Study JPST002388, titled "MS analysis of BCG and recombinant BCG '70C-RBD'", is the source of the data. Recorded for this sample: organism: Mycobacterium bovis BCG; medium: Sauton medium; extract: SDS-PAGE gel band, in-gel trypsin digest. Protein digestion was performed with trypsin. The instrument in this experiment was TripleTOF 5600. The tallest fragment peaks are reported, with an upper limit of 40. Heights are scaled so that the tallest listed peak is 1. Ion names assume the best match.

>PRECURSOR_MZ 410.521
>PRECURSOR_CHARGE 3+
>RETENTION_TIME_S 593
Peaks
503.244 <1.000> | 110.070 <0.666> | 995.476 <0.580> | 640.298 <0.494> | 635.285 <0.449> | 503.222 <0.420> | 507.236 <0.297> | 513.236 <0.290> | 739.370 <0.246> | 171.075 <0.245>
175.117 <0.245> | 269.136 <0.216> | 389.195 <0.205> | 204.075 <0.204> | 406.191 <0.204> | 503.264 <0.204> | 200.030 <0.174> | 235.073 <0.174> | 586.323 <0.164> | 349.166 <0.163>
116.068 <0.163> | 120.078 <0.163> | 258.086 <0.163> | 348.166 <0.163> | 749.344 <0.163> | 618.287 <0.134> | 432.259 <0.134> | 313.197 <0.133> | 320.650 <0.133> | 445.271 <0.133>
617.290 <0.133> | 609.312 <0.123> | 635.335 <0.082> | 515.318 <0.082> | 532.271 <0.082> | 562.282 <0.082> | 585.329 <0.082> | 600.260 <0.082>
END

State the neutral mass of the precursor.
In daltons, 1228.541, from (m/z − 1.00728) × 3.

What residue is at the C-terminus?
Arginine, i.e. R.

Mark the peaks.
175.117	y1
406.191	y3
503.244	y4
640.298	y5
320.650	y5^2
739.370	y6
995.476	y9
235.073	b2
171.075	b2-CH4SO
258.086	int(PC[Carbamidomethyl])
110.070	imm H

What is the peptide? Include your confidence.
SM[Oxidation]GAQVHPC[Carbamidomethyl]AR, probability 99%

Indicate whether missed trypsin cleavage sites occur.
Missed sites: 0.

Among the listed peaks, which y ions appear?
y1, y3, y4, y5, y6 and y9.